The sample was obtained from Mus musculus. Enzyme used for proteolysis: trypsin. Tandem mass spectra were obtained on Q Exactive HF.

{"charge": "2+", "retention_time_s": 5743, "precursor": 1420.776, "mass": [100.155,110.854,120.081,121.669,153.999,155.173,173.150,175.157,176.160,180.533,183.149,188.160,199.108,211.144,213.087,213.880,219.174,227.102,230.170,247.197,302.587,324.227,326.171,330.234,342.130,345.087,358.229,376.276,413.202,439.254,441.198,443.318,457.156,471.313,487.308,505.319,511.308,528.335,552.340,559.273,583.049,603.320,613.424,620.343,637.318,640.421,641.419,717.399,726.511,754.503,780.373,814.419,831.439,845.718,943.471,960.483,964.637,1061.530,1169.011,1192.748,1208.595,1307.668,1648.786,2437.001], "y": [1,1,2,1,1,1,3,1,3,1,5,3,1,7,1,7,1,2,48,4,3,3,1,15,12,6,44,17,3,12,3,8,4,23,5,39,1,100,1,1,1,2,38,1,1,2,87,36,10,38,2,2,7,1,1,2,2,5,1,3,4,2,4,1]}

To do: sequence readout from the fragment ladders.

The neutral mass is 2839.537 Da for the 2+ precursor at m/z 1420.776.

y series | from C-terminus | start H2O + H+ (19.018):
y1 376.276: +357.258 = K(+229.16)
y2 505.319: +129.043 = E
y3 620.343: +115.024 = D
y4 717.399: +97.056 = P
y5 831.439: +114.040 = N
y6 960.483: +129.044 = E
y7 1061.530: +101.047 = T
y8 1208.595: +147.065 = F
y9 1307.668: +99.073 = V
y? 1648.786: +341.118 = an unassigned stretch
From the last y ion to the intact peptide (MH+): 1191.76 = an unassigned stretch

b fragments, read from the N-terminus, starting with one proton (1.007):
b1 358.229: +357.222 = Q with the terminal +229.16
b2 471.313: +113.084 = L/I
b3 528.335: +57.022 = G
b4 641.419: +113.084 = L/I
b5 754.503: +113.084 = L/I
b7 964.637: +210.134 = perhaps L/I + P (order unknown)
b9 1192.748: +228.111 = perhaps D + L/I, or E + V, or M + P (order unknown)

The steps fix [+229.1629]-QLGLL[210.134][228.111][341.118]VFTENPDEK[+229.1629], where a mass stands for residues that they leave open. Read L as L or I.

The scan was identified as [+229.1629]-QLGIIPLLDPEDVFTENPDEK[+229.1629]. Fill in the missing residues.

PL weighs 210.137, for the gap of 210.134.
LD weighs 228.111, for the gap of 228.111.
PED weighs 341.122, for the gap of 341.118.
Calculated mass 2839.526 Da; observed 2839.537 Da.

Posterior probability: 0.99
Peaks accounted for: imm. F = 120.081; int(IP-CO) = 183.149; int(PE-CO) = 199.108; int(IP) = 211.144; int(DP) = 213.087; int(PE) = 227.102; cleaved tag = 230.170; int(IIP) = 324.227; int(LDP) = 326.171; a1 = 330.234; int(DPE) = 342.130; b1 = 358.229; y1 = 376.276; int(PLLD) = 439.254; int(PEDV) = 441.198; a2 = 443.318; int(DPED) = 457.156; b2 = 471.313; y2-H2O = 487.308; y2 = 505.319; b3-NH3 = 511.308; b3 = 528.335; y3-NH3 = 603.320; a4 = 613.424; y3 = 620.343; b4 = 641.419; y4 = 717.399; a5 = 726.511; b5 = 754.503; y5-NH3 = 814.419; y5 = 831.439; y6 = 960.483; b7 = 964.637; y7 = 1061.530; b9 = 1192.748; y8 = 1208.595; y9 = 1307.668; y12 = 1648.786